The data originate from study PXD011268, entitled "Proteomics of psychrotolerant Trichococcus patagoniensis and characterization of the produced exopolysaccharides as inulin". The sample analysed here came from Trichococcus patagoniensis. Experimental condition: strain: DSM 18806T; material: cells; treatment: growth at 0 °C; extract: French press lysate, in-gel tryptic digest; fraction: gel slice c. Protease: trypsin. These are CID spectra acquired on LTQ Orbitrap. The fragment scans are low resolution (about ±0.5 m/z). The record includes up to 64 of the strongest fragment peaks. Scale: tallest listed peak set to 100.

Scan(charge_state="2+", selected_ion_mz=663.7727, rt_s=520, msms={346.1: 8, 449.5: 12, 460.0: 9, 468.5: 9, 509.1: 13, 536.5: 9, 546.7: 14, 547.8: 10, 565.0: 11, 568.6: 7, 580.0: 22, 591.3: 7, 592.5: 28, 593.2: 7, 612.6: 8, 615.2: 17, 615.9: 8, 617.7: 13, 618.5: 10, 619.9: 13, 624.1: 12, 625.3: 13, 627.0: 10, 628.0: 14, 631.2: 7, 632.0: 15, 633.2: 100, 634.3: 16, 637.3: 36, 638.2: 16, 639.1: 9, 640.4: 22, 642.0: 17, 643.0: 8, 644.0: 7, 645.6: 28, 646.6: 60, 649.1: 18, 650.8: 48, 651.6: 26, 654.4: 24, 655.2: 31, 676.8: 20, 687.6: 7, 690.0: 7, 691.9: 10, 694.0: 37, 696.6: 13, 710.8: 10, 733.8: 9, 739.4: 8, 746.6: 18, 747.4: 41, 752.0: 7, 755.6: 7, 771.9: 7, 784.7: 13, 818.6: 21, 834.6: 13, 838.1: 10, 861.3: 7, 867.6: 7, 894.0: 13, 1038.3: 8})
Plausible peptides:
* YANC[Carbamidomethyl]ANPSC[Carbamidomethyl]NR [firm, 99%]
PTMs: carbamidomethylation on C4 and carbamidomethylation on C9; Mass error: +5.1 ppm; Matched intensity: 26%; Bonds covered: 5 of 10; Protein match: tRNA uridine(34) hydroxylase (trhO, A0A2T5IKI9)
Annotated peaks:
* 509.1 = b_4
* 546.7 = y_9(2+)
* 580.0 = b_5
* 615.2 = y_5-H2O
* 633.2 = y_5
* 634.3 = y_5 M+1
* 694.0 = b_6
* 747.4 = y_6
* 861.3 = b_8-NH3
* 1038.3 = b_9